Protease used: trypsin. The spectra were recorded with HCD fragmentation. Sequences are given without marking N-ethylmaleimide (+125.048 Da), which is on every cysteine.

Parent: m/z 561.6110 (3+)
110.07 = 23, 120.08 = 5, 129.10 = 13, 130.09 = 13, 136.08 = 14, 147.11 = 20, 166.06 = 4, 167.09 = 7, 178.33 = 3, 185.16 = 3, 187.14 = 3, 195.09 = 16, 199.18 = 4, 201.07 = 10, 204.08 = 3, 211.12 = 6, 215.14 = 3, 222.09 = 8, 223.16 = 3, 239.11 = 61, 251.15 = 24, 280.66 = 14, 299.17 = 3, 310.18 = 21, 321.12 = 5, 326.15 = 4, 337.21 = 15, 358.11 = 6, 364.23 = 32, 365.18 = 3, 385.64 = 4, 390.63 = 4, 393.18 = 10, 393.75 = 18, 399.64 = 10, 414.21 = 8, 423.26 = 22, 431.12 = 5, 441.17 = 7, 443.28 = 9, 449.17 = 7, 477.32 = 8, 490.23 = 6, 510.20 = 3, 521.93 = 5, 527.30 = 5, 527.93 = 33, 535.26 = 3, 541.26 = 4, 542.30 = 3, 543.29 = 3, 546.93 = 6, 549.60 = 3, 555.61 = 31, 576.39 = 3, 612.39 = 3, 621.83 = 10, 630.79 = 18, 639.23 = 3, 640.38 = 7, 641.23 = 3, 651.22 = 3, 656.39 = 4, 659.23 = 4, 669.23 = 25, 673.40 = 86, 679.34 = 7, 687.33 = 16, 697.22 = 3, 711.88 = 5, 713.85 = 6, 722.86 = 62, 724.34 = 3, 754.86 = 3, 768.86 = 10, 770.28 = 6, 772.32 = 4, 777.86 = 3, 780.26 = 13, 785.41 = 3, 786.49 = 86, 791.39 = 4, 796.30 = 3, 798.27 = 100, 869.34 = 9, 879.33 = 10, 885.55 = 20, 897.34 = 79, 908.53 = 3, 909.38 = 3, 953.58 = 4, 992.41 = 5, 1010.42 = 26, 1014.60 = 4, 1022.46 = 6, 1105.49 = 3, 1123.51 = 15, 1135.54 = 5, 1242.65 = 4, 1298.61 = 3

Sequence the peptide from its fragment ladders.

Precursor (3+) at m/z 561.6110: neutral mass 1681.811 Da.

Take water plus a proton (19.018) as the start and read the y series from the C-terminus:
y1 147.11: +128.09 = K
y2 310.18: +163.07 = Y
y3 423.26: +113.08 = L/I
y5 673.40: +250.14 = a gap that may be H + L/I (this step gives no order)
y6 786.49: +113.09 = L/I
y7 885.55: +99.06 = V
y8 1014.60: +129.05 = E
y9 1242.65: +228.05 = C(+125.05)
End of the y ladder to MH+: 440.17 = a gap, not read here

b series read N-terminus first; origin at a proton (1.007):
b2 239.11: +238.10 = a gap that may be H + T (this step gives no order)
b3 326.15: +87.04 = S
b4 441.17: +115.02 = D
b5 669.23: +228.06 = C(+125.05)
b6 798.27: +129.04 = E
b7 897.34: +99.07 = V
b8 1010.42: +113.08 = L/I
b9 1123.51: +113.09 = L/I

Across the two ladders, b 1123.51 to the complement of y 423.26: 137.06 = H

Sequence with mass gaps: [238.10 Da]SDCEVLLHLYK. L stands for leucine or isoleucine, which have the same mass.

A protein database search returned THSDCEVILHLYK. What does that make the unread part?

- TH: calculated 238.107, observed 238.10
Peptide mass: 1681.813 Da (calculated).

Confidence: 99%
Peak labels:
110.07 immonium H
129.10 y1-18
130.09 y1-17
136.08 immonium Y
147.11 y1
211.12 a2
223.16 LH-28 internal
239.11 b2
251.15 LH internal
280.66 y4^2+
310.18 y2
326.15 b3
337.21 y5^2+
358.11 CE internal
364.23 ILH internal
390.63 b6-18^2+
393.75 y6^2+
399.64 b6^2+
414.21 HLY internal
423.26 y3
431.12 SDC internal
441.17 b4
443.28 y7^2+
449.17 b7^2+
477.32 ILHL internal
527.30 LHLY internal
527.93 y12^3+
543.29 y4-17
555.61 precursor-18^3+
621.83 y9^2+
630.79 b10^2+
651.22 b5-18
669.23 b5
673.40 y5
679.34 y10^2+
687.33 b11^2+
713.85 y11-18^2+
722.86 y11^2+
768.86 b12^2+
770.28 a6
780.26 b6-18
786.49 y6
791.39 y12^2+
798.27 b6
869.34 a7
879.33 b7-18
885.55 y7
897.34 b7
992.41 b8-18
1010.42 b8
1014.60 y8
1105.49 b9-18
1123.51 b9
1242.65 y9